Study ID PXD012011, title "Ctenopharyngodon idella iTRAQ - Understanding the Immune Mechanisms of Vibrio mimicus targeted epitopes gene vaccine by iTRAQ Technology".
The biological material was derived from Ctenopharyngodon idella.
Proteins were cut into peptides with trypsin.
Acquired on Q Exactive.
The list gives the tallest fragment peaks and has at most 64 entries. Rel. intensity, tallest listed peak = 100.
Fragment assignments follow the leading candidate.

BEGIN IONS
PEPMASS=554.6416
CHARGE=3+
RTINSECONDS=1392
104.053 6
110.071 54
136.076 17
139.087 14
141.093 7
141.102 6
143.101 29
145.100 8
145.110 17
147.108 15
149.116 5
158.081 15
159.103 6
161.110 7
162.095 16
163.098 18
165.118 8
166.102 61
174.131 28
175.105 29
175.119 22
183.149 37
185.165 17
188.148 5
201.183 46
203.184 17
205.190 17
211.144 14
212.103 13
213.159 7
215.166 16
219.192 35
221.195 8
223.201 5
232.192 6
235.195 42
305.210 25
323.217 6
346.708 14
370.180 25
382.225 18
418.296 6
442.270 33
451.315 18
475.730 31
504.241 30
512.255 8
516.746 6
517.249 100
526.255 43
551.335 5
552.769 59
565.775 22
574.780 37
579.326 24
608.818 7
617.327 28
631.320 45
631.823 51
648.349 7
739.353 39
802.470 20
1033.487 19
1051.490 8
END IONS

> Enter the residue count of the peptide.
Length: 12 residues.

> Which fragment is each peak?
b6-H2O++ at 517.249, immonium H at 110.071, b8++ isotope at 631.823, b8++ at 631.320, b6++ at 526.255, b3 at 739.353, b7++ at 574.780, b1 at 442.270, b5++ at 475.730, y2 at 175.105, b3++ at 370.180, whole tag at 305.210, b2 at 579.326, b7-H2O++ at 565.775, b6-H2O at 1033.487, b6 at 1051.490, a2 at 551.335

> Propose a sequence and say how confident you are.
{"(itraq8)-HHC(cam)PNTPIILVG": "99%"}

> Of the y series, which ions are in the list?
y2.

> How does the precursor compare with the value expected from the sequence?
The calculated m/z comes out at 554.6415, for an error of +0.2 ppm.

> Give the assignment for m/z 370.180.
m/z 370.180 corresponds to b3++, i.e. the first 3 residues (HHC), charge 2+.

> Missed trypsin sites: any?
No missed sites.